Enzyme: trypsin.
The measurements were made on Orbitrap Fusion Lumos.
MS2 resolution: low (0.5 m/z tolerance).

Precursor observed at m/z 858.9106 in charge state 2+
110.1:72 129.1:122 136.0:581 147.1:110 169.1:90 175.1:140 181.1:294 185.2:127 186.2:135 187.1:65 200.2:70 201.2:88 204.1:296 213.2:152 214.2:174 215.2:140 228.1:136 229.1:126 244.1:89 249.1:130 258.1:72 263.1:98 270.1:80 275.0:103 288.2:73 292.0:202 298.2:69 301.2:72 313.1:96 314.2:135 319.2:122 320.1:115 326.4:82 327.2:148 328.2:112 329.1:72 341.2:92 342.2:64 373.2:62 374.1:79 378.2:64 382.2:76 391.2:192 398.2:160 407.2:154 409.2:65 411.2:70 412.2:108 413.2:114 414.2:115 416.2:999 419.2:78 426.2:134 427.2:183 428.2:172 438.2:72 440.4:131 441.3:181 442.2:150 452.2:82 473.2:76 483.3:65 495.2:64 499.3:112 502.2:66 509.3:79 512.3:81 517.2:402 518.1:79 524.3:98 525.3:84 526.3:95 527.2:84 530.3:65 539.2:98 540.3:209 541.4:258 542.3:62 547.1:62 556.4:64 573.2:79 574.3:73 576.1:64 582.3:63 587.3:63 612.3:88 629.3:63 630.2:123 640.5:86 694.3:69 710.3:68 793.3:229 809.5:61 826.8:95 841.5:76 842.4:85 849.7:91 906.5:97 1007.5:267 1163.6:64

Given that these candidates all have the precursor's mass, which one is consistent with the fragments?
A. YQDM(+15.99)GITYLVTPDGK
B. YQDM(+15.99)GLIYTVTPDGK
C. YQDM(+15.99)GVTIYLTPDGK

Best fit: C
Matched b and y ions stand at 9 for A, 10 for B and 14 for C.

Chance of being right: 0.99
Identified fragments:
- y4, 416.2
- y5, 517.2
- y2, 204.1
- y9, 1007.5
- y7 or b7-H2O, 793.3
- b2, 292.0
- y4-H2O, 398.2
- b3, 407.2
- y2-H2O, 186.2
- y6, 630.2
- y1-H2O, 129.1
- y3, 319.2
- y1, 147.1
- b2-NH3, 275.0
- y8, 906.5
- precursor-H2O++, 849.7
- y6-H2O, 612.3
- y5 isotope, 518.1
- y3-H2O, 301.2
- b6, 710.3
- y11, 1163.6
- y11++, 582.3